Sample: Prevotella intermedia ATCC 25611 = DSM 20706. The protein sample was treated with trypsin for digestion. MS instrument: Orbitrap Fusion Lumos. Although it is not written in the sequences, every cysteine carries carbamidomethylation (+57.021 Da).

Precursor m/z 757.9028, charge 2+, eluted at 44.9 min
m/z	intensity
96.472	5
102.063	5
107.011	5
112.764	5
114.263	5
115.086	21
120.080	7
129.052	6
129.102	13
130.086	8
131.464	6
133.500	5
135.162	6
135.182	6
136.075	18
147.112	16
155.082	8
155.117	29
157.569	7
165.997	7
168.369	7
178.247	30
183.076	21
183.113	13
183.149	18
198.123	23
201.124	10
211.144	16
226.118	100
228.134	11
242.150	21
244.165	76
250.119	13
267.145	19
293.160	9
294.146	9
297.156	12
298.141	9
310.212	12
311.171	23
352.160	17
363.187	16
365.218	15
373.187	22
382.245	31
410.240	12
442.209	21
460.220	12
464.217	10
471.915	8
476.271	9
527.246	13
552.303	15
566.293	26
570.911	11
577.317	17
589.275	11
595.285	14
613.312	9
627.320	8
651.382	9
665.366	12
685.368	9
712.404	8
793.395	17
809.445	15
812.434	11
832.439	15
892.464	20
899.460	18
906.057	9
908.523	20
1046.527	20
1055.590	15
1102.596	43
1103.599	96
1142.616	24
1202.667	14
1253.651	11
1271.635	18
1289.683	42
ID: (+26)-AQFSFVTLHVDPK (confidence 85%)
Matched intensity: 36% | Backbone bonds with an ion: 7 of 12 | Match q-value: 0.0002 | Precursor neutral mass: 1513.791 Da | Stretches of unproven order: A1-Q2, T7-D11
Annotated peaks:
120.080: F immonium
129.102: y1-H2O
130.086: y1-NH3
147.112: y1
198.123: a2
226.118: b2
244.165: y2
352.160: int. HVD
373.187: b3
442.209: b4-H2O
460.220: b4
577.317: y5-H2O
589.275: b5-H2O
627.320: b11-H2O²⁺
809.445: y7
908.523: y8
1055.590: y9
1142.616: y10
1253.651: b11-H2O
1271.635: b11
1289.683: y11